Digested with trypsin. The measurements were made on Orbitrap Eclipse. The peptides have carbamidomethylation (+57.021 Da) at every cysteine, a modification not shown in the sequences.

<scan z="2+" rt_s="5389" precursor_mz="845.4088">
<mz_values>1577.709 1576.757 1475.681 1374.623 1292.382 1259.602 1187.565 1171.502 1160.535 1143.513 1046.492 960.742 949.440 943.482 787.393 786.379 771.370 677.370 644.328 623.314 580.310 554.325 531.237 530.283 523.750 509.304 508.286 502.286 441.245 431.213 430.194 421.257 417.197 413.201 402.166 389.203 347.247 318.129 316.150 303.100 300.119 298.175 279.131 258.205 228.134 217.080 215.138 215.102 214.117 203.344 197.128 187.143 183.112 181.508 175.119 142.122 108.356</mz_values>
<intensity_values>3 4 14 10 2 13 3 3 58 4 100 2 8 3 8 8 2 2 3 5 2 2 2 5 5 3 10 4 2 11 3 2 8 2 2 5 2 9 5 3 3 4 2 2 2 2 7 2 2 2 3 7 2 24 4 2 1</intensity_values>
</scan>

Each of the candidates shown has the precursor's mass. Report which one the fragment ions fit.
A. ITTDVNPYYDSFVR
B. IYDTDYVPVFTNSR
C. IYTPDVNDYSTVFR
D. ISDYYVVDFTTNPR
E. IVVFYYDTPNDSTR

A, that is, ITTDVNPYYDSFVR.

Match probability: 99%
Fragment annotation: y1 (175.119), y3 (421.257), y4 (508.286), y5 (623.314), y6 (786.379), y7 (949.440), y8 (1046.492), y8^2 (523.750), y9 (1160.535), y10 (1259.602), y11 (1374.623), y12 (1475.681), b2 (215.138), b4 (431.213), b5 (530.283), b6 (644.328), y9-17 (1143.513), b2-18 (197.128), b3-18 (298.175), b4-18 (413.201), a2 (187.143), a5 (502.286), int(VN) (214.117), int(DV) (215.102), int(TD) (217.080), int(TTD-18) (300.119), int(TDV) (316.150), int(TTD) (318.129), int(TTDV) (417.197), int(TDVN) (430.194)